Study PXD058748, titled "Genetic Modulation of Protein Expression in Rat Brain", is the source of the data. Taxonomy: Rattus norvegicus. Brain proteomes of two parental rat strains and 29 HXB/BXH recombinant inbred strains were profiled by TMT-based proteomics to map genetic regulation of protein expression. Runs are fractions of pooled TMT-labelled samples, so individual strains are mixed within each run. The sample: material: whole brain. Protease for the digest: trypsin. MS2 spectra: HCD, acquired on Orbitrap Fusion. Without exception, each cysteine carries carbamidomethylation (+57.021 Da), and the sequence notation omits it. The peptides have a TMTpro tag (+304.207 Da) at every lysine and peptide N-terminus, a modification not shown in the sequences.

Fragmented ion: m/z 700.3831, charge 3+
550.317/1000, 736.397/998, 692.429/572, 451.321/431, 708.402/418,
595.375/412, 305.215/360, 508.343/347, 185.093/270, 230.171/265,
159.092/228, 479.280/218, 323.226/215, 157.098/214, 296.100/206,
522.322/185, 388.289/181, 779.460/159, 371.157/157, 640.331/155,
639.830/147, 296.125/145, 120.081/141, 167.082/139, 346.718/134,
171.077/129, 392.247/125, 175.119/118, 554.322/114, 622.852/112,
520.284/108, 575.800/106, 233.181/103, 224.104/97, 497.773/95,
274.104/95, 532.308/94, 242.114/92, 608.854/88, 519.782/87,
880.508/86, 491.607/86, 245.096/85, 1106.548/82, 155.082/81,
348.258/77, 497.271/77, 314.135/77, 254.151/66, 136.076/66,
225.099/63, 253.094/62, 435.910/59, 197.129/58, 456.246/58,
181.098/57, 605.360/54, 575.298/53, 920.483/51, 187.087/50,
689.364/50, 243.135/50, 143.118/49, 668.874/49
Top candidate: SSAWPSEGLTSPSGK
ID confidence: 99%
Modified residues: only the fixed ones
Theoretical neutral mass: 2098.1192 Da
Error: +3.9 ppm
Bond coverage: 12 of 14
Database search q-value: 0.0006
Species: Rattus norvegicus
Observed mass: 2098.127 Da
What each peak is:
157.10	int(PS-CO)
159.09	immonium W
167.08	int(PS-H2O)
185.09	int(PS)
224.10	int(PSG-H2O)
242.11	int(PSG)
274.10	int(SEG)
296.13	int(PSE-H2O)
305.22	cleaved tag
314.14	int(PSE)
346.72	y4^2
371.16	int(PSEG)
392.25	b1
451.32	y1
479.28	b2
508.34	y2
522.32	a3
532.31	b3-H2O
550.32	b3
595.38	y3
692.43	y4
708.40	a4
736.40	b4
779.46	y5
880.51	y6
920.48	b6
1106.55	b8